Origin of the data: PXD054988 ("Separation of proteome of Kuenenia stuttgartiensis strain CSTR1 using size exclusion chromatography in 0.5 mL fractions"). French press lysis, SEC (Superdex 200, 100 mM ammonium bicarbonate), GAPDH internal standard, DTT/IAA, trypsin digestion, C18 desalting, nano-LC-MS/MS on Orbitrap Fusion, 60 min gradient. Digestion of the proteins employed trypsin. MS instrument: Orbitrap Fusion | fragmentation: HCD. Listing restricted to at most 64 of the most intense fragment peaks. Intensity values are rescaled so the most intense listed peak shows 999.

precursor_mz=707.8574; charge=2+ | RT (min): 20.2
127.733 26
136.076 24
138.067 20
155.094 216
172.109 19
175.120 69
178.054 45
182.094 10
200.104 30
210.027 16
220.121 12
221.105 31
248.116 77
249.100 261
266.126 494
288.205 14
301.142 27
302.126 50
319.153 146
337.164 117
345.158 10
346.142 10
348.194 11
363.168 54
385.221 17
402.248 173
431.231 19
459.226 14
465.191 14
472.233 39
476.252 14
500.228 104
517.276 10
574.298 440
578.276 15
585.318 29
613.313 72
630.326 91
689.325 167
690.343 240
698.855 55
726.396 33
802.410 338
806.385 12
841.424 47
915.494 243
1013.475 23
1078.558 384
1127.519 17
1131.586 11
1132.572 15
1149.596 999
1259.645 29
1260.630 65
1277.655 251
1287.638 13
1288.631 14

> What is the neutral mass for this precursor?
Result 1413.700 Da; calc: (m/z − 1.00728) × 2.

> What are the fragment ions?
immonium Y (136.076); int. QA-CO (172.109); y1 (175.120); int. QA (200.104); b2-H2O (248.116); b2-NH3 (249.100); b2 (266.126); y2 (288.205); b3-H2O (319.153); b3 (337.164); int. AYI (348.194); int. QAY (363.168); y3-NH3 (385.221); y3 (402.248); a4 (472.233); int. QAYI (476.252); b4 (500.228); y4 (517.276); y5 (574.298); a5 (585.318); b5 (613.313); y11-H2O++ (630.326); y6 (689.325); parent-H2O++ (698.855); b6 (726.396); y7 (802.410); b7 (841.424); y8 (915.494); b9 (1013.475); y9 (1078.558); b10 (1127.519); y10-H2O (1131.586); y10-NH3 (1132.572); y10 (1149.596); y11-H2O (1259.645); y11-NH3 (1260.630); y11 (1277.655)

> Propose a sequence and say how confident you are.
HQAYILDGDNIR
Confidence: very high, 99%

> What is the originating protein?
Adenylyl-sulfate kinase (cysC, Q1PYG3, Kuenenia stuttgartiensis), residues 58 to 69.

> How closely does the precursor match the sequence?
theoretical_mz=707.8573; error=+0.1 ppm.